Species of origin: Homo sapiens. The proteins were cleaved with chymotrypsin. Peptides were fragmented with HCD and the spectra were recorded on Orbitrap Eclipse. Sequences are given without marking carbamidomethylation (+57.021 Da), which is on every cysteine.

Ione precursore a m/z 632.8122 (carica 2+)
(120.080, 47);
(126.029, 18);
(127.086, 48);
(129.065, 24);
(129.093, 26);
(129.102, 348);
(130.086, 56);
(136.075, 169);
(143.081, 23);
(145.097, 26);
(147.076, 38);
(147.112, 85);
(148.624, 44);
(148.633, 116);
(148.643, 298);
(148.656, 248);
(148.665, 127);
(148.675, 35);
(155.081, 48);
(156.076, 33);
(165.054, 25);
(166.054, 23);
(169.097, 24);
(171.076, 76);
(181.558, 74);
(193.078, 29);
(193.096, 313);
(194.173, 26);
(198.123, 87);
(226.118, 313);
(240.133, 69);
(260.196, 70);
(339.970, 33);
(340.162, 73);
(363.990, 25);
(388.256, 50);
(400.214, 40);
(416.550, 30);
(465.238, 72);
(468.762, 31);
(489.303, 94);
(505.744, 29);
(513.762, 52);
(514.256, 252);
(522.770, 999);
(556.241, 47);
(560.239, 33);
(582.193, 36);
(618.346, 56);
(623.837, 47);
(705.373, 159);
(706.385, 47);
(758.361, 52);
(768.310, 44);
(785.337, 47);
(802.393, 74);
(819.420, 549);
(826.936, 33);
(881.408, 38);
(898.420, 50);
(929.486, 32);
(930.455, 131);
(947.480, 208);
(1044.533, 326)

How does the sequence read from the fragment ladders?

The precursor ion at m/z 632.8122 carries charge 2+, so its neutral mass is 1263.610 Da.

y series read C-terminus first; origin at water plus a proton (19.018):
y1 147.112: +128.094 = K
y2 260.196: +113.084 = L/I
y ion 388.256: +128.060 = a gap (could be Q, or A + G, in either order)
y ion 489.303: +101.047 = T
y ion 618.346: +129.043 = E
y ion 705.373: +87.027 = S
y ion 819.420: +114.047 = N
y ion 947.480: +128.060 = Q
y ion 1044.533: +97.053 = P
Whole peptide (MH+) minus the last y ion: 220.08 = a gap (could be G + Y, in either order)

The steps fix <gap 220.08>PQNSET<gap 128.060>LK, where a mass stands for residues that they leave open. L stands for leucine or isoleucine, which have the same mass.

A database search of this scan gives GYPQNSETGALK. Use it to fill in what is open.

Gap 220.08 -> GY (220.085)
Gap 128.060 -> GA (128.059)
Its calculated mass is 1263.610 Da, and the precursor gives 1263.610.

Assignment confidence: 99%
Fragment assignments: {"y1": 147.112, "y2": 260.196, "y4": 388.256, "y5": 489.303, "y6": 618.346, "y7": 705.373, "y8": 819.420, "y9": 947.480, "y10": 1044.533, "y10(2+)": 522.770, "y1-H2O": 129.102, "y1-NH3": 130.086, "y8-NH3": 802.393, "y9-NH3": 930.455, "y9-H2O(2+)": 465.238, "y10-H2O(2+)": 513.762, "y10-NH3(2+)": 514.256, "a2": 193.096, "internal GA": 129.065, "internal PQ-CO": 198.123, "internal PQ": 226.118, "internal PQN": 340.162, "imm. Y": 136.075}